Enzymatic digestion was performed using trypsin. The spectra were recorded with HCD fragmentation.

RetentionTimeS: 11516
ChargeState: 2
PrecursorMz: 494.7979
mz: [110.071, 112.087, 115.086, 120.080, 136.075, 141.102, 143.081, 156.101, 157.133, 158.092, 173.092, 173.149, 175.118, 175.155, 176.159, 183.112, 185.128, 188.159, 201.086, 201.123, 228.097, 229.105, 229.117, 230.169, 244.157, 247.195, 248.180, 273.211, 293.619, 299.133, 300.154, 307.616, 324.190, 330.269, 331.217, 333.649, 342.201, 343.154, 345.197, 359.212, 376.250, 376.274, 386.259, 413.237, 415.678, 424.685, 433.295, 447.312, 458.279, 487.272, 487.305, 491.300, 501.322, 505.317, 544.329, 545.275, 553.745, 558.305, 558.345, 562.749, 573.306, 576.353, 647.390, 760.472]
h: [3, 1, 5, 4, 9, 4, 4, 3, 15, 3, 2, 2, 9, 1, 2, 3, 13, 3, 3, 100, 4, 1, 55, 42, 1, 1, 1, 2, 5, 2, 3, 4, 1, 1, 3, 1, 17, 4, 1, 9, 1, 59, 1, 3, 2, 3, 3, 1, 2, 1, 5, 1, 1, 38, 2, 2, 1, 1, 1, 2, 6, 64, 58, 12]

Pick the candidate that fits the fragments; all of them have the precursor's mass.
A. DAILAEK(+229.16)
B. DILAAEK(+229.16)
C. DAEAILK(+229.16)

DILAAEK(+229.16), listed as B.

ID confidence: 0.98
Labelled peaks:
mz,ion
115.086,int AA-CO
143.081,int AA
157.133,int LA-CO
173.092,int AE-CO
185.128,int LA
201.086,int AE
201.123,a(2)
229.117,b(2)
230.169,intact tag
324.190,b(3)-H2O
342.201,b(3)
376.274,y(1)
413.237,b(4)
487.305,y(2)-H2O
505.317,y(2)
558.345,y(3)-H2O
576.353,y(3)
647.390,y(4)
760.472,y(5)